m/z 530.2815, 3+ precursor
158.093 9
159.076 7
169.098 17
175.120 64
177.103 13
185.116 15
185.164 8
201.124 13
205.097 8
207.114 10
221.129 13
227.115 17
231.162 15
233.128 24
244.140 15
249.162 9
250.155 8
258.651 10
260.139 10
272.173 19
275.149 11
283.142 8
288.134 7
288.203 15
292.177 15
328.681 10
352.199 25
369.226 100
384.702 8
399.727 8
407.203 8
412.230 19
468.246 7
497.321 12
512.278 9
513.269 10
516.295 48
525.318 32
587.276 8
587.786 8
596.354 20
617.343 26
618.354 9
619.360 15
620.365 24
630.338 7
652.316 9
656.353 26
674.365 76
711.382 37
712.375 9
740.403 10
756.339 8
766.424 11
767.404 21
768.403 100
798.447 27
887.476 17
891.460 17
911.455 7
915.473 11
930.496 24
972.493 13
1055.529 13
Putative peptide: SRPALADGFGTFPPR
How sure: 0.99
Mods: none; Formula: C72H109N21O20; Calculated monoisotopic mass: 1587.8158 Da; Mass error: +4.3 ppm; Explained intensity: 66%; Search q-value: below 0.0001; Order not shown by the fragments: S1-R2, P3-A4
Explained peaks: 369.23 [y_3], 768.40 [b_8], 674.37 [y_6], 175.12 [y_1], 516.30 [y_4], 711.38 [b_7], 525.32 [b_5], 617.34 [y_5], 656.35 [y_6-H2O], 352.20 [y_3-NH3], 596.35 [b_6], 412.23 [b_4], 272.17 [y_2], 169.10 [int(PA)], 227.12 [b_2-NH3], 887.48 [a_9], 185.12 [y_3²⁺], 244.14 [b_2], 1055.53 [b_11-H2O], 177.10 [int(GF-CO)], 972.49 [b_10], 497.32 [a_5], 915.47 [b_9], 258.65 [y_4²⁺], 328.68 [y_6-H2O²⁺], 740.40 [a_8], 158.09 [y_1-NH3], 384.70 [b_8²⁺], 205.10 [int(GF)], 159.08 [int(GT)], 468.25 [int(PALAD)]

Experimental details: Organism(s): Bombyx mori. Sample conditions: material: whole animal; time: pupa, day 3 post-pupation; stage: pupa. Protease: trypsin. Fragmentation was carried out by HCD, with Orbitrap Exploris 480 as the instrument.